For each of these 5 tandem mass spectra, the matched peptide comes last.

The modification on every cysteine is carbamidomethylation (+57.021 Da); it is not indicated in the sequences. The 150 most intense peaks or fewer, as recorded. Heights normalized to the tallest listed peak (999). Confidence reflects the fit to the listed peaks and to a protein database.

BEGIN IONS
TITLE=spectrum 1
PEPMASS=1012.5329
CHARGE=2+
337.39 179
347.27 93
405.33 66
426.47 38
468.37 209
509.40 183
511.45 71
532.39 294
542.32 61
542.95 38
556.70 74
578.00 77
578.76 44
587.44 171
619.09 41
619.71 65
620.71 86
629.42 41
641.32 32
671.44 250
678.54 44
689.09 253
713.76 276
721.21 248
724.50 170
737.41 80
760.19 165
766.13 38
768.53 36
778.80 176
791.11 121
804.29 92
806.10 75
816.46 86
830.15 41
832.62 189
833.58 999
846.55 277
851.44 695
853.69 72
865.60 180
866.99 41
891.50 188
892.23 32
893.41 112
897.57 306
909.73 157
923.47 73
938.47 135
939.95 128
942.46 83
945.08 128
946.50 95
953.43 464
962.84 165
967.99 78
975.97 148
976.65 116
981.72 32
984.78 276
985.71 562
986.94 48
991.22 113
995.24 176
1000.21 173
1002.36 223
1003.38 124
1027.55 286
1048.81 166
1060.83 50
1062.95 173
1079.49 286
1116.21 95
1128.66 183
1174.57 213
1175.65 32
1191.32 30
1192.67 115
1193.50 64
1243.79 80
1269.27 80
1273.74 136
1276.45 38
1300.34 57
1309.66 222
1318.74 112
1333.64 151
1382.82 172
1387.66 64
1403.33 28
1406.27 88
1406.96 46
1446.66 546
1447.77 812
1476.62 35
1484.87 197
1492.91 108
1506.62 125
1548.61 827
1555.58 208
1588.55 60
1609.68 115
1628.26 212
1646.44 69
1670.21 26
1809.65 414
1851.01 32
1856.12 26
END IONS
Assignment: FETVTPYAIGIVNSPM(+15.99)LR
Probability: 90%
Fragment annotation: 1446.66 (y13); 532.39 (y4); 1079.49 (b10); 1002.36 (y9); 1174.57 (b11-H2O); 891.50 (b8-H2O); 1273.74 (b12-H2O); 1192.67 (b11); 1193.50 (b11 isotope); 1387.66 (b13-H2O); 619.09 (y5); 1175.65 (b11-H2O isotope)

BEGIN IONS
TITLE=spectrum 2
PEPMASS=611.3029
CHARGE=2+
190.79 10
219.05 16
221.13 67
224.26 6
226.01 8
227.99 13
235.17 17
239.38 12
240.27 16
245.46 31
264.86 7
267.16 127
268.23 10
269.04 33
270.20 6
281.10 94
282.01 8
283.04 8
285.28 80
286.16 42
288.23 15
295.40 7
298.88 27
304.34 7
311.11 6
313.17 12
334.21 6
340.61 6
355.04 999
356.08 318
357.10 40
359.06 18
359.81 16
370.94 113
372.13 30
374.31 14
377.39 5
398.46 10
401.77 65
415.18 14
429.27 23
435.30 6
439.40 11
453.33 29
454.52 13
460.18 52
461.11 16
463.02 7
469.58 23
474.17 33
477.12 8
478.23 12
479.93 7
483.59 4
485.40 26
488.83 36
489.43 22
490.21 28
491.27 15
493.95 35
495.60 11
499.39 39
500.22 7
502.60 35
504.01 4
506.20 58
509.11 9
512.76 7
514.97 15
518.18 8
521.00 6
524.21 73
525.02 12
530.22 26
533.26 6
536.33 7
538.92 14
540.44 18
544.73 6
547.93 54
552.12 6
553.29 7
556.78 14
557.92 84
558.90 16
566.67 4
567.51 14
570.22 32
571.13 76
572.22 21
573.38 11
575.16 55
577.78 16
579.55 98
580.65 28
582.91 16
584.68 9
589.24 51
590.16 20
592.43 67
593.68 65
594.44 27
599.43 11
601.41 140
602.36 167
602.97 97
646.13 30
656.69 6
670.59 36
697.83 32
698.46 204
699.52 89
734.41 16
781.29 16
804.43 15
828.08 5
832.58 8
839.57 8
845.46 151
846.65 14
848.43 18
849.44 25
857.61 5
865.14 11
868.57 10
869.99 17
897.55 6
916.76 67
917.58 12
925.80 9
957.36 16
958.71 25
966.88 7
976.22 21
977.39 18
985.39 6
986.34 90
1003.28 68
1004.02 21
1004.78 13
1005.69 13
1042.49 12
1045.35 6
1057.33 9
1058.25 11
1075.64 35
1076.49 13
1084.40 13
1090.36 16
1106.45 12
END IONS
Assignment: M(+15.99)ASAM(+15.99)PLNQVK
Probability: 99%
Fragment annotation: 698.46 (y6); 602.36 (p-H2O++); 845.46 (y7); 601.41 (y5); 699.52 (y6 isotope); 524.21 (b5); 506.20 (b5-H2O); 1075.64 (b10); 846.65 (y7 isotope); 1076.49 (b10 isotope); 525.02 (b5 isotope)

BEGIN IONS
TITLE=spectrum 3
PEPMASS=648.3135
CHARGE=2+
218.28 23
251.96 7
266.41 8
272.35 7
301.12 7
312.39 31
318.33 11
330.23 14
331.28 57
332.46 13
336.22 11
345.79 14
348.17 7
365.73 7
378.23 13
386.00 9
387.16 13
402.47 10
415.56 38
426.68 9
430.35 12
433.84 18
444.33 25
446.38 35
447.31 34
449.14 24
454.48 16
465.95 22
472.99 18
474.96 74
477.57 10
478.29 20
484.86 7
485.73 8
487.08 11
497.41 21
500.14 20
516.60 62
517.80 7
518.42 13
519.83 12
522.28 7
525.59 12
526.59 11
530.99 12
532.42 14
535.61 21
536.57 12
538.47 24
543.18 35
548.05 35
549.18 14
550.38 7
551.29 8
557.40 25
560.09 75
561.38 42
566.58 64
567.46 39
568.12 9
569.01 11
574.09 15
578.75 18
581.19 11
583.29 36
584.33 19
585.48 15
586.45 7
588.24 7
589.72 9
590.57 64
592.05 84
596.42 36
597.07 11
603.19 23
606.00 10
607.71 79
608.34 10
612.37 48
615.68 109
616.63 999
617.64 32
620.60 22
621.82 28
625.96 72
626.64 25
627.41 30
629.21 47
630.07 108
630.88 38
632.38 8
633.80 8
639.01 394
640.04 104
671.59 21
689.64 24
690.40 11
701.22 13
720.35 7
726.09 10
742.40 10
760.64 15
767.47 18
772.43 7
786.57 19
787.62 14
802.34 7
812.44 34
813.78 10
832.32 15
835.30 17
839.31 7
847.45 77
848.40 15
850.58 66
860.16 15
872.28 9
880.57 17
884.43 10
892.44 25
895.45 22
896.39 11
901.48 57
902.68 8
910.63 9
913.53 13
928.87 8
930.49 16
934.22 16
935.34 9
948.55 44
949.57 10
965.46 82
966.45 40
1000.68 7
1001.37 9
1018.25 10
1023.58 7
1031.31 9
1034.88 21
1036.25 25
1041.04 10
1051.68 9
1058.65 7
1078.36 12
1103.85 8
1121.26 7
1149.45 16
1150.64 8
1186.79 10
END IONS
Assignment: (+42.01)-ASM(+15.99)TSAKDDLAK
Probability: 99%
Fragment annotation: 639.01 (p-H2O++); 592.05 (y11++); 965.46 (b9); 847.45 (y8); 850.58 (b8); 331.28 (y3); 948.55 (y9); 561.38 (y5); 966.45 (b9 isotope); 446.38 (y4); 449.14 (b4); 218.28 (y2); 848.40 (y8 isotope); 949.57 (y9 isotope)

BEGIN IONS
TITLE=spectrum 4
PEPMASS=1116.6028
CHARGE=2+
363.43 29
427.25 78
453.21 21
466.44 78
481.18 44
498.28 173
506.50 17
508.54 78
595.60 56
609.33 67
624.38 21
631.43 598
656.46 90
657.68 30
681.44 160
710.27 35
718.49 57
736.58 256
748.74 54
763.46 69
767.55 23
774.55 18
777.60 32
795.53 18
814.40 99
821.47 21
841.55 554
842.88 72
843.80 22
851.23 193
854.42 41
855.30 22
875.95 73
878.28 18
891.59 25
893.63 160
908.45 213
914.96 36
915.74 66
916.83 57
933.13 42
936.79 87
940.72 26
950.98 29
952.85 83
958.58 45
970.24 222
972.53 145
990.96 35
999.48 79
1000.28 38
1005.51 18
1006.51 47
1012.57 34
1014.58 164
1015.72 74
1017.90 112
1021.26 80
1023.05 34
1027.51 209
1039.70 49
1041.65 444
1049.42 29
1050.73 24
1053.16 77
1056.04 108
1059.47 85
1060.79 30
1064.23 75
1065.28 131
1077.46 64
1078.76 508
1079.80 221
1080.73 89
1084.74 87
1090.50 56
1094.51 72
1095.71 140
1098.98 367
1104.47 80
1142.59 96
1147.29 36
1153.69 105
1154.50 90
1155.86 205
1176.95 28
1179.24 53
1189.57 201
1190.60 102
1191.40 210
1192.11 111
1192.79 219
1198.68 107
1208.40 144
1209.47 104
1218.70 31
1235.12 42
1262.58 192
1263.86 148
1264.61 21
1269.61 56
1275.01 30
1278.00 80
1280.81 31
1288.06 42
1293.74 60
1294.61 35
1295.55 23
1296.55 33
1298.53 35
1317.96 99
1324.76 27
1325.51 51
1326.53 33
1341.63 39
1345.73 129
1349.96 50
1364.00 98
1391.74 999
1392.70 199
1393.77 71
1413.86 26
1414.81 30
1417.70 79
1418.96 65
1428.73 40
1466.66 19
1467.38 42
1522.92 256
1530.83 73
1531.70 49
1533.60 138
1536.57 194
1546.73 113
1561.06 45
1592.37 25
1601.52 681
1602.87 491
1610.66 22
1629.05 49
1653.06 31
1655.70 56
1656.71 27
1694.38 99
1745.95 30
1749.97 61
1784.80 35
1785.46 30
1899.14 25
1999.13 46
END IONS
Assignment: VHLVMQSIGIIAEPIPEAEVS
Probability: 90%
Fragment annotation: 1391.74 (b13); 631.43 (y6); 841.55 (y8); 1078.76 (b10); 1041.65 (y10); 970.24 (y9); 1079.80 (b10 isotope); 908.45 (b8); 1392.70 (b13 isotope); 1262.58 (b12); 1014.58 (b19++); 1324.76 (y13); 1899.14 (b18); 795.53 (b7)

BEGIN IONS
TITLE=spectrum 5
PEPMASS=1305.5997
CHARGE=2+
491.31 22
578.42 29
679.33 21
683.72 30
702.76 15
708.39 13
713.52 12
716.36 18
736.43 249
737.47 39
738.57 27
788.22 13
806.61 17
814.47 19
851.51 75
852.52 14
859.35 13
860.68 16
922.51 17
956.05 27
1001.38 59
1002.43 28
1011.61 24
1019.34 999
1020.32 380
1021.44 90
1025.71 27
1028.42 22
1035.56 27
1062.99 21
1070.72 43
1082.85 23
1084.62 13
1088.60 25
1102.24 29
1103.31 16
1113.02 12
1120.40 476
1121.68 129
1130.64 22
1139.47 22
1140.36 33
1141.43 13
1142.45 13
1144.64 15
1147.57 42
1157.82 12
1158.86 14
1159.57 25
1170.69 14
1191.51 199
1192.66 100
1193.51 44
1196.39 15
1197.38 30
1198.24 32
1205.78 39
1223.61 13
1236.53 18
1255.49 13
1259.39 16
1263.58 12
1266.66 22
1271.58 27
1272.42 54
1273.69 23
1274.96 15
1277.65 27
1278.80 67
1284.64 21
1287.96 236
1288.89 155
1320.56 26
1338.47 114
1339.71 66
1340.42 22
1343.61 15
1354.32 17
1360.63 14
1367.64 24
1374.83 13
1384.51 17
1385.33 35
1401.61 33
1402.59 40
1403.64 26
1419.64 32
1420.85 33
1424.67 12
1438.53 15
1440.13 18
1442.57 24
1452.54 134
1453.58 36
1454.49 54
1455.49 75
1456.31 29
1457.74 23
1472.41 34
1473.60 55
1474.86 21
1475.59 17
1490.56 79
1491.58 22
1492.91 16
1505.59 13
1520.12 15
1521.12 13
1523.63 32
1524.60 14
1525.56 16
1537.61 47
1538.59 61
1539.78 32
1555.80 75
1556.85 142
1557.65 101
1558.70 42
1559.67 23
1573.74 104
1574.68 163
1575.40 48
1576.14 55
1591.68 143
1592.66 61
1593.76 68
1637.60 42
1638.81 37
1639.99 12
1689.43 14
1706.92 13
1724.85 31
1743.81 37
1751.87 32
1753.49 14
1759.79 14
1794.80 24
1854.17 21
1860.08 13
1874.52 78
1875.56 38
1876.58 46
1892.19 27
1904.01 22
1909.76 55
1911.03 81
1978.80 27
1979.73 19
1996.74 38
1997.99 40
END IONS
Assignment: ISVQDASGTNNANFATPADGTSGQMR
Probability: 99%
Fragment annotation: 1019.34 (y10); 1120.40 (y11); 1020.32 (y10 isotope); 736.43 (y7); 1191.51 (y12); 1574.68 (b16-NH3); 1591.68 (b16); 1452.54 (y14); 1338.47 (y13); 1573.74 (b16-H2O); 1192.66 (y12 isotope); 1490.56 (b15); 1592.66 (b16 isotope); 1001.38 (y10-H2O); 1473.60 (b15-NH3); 1909.76 (y19); 1272.42 (b13); 1637.60 (y16); 1402.59 (b14-NH3); 737.47 (y7 isotope); 1996.74 (y20); 1453.58 (y14 isotope); 1140.36 (b12-H2O); 1401.61 (b14-H2O); 1523.63 (y15); 1419.64 (b14); 1002.43 (y10-H2O isotope); 1978.80 (y20-H2O); 1403.64 (b14-NH3 isotope); 1320.56 (y13-H2O); 1491.58 (b15 isotope); 679.33 (y6); 1524.60 (y15 isotope)

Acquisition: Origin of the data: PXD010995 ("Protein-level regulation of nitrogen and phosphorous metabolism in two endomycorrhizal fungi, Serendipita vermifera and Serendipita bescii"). Sampled organism(s): Serendipita vermifera MAFF 305830. Proteins were cut into peptides with trypsin. The fragment scans are low resolution (about ±0.5 m/z).